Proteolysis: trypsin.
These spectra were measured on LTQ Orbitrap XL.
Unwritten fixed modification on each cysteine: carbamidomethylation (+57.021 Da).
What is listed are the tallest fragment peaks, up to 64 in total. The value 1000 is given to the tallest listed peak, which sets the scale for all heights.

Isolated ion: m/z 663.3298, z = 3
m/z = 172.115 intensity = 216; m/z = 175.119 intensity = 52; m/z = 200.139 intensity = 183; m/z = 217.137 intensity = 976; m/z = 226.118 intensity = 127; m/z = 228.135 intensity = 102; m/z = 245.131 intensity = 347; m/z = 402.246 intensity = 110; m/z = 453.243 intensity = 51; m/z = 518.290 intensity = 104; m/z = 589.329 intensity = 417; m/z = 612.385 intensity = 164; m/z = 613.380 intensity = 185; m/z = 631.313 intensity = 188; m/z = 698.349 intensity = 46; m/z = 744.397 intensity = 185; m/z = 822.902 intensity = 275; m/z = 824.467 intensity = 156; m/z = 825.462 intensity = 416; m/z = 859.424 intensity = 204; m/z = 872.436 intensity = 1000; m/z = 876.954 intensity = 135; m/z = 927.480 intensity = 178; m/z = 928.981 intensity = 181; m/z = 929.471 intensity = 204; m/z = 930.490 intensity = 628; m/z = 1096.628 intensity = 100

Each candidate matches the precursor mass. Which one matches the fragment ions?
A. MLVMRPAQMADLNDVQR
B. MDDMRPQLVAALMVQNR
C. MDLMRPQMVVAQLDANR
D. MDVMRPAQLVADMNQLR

A. The b and y ion matches total 10 for A, 2 for B, 2 for C and 2 for D.

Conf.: very likely
Peak labels:
y15++	872.436
a2	217.137
b2	245.131
y14++	822.902
y7	859.424
y5	631.313
y6	744.397
int(LN-CO)	200.139
y16++	928.981
b8	927.480
y3	402.246
int(LN)	228.135
y1	175.119